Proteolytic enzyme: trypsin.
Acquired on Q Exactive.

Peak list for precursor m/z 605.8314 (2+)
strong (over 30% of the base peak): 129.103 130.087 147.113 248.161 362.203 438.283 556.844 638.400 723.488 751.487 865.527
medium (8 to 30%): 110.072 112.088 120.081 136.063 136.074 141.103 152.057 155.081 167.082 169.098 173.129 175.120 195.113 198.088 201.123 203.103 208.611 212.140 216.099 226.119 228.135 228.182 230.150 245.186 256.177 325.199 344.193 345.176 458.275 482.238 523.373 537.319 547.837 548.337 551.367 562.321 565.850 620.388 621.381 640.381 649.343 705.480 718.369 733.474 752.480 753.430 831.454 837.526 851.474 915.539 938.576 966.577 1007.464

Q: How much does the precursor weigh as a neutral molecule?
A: The m/z less the proton mass (1.00728), all multiplied by 2, is 1209.648 Da.

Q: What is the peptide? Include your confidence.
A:
1) RVS(ph)LLSINTK (confident, 99%)

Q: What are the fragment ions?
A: 112.088 imm R-NH3, 129.103 y1-H2O, 130.087 y1-NH3, 147.113 y1, 173.129 LS-CO internal, 198.088 NT-H2O internal, 201.123 LS internal, 216.099 NT internal, 228.135 IN internal, 228.182 a2, 230.150 y2-H2O, 248.161 y2, 256.177 b2, 325.199 b3-H3PO4, 344.193 y3-H2O, 345.176 y3-NH3, 362.203 y3, 438.283 b4-H3PO4, 551.367 b5-H3PO4, 556.844 precursor-H3PO4++, 562.321 y5, 638.400 b6-H3PO4, 649.343 b5, 718.369 b6-H2O, 751.487 b7-H3PO4, 831.454 b7-H2O, 865.527 b8-H3PO4, 966.577 b9-H3PO4